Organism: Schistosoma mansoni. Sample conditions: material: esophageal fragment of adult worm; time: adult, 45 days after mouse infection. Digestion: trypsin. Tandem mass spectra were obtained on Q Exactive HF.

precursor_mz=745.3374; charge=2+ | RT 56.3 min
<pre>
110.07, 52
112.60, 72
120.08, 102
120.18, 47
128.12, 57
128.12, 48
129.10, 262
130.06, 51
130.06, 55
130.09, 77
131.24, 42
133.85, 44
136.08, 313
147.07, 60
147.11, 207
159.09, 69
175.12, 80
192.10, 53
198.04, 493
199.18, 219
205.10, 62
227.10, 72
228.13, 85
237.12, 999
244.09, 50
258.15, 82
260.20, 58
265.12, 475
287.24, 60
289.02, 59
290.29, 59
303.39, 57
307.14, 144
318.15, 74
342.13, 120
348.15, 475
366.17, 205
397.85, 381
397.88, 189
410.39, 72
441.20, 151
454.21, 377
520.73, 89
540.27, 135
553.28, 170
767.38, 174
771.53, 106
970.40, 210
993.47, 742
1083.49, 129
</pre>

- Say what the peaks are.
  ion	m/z
y1+	147.11
y2+	307.14
y3+	454.21
y4+	553.28
y6+	767.38
y8+	993.47
b2+	265.12
b3+	366.17
y1-H2O+	129.10
y1-NH3+	130.09
b3-H2O+	348.15
a2+	237.12
int PE	227.10
int PED	342.13
int PEDV	441.20
int PEDVV	540.27
immonium F	120.08
immonium Y	136.08

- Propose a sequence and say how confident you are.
  TYTMPEDVVFC[+57.0215]K
Confidence: 0.99

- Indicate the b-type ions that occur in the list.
  b2 and b3.

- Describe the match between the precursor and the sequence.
  Expected m/z 745.3387; deviation -1.8 ppm.

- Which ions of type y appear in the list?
  y1, y2, y3, y4, y6 and y8.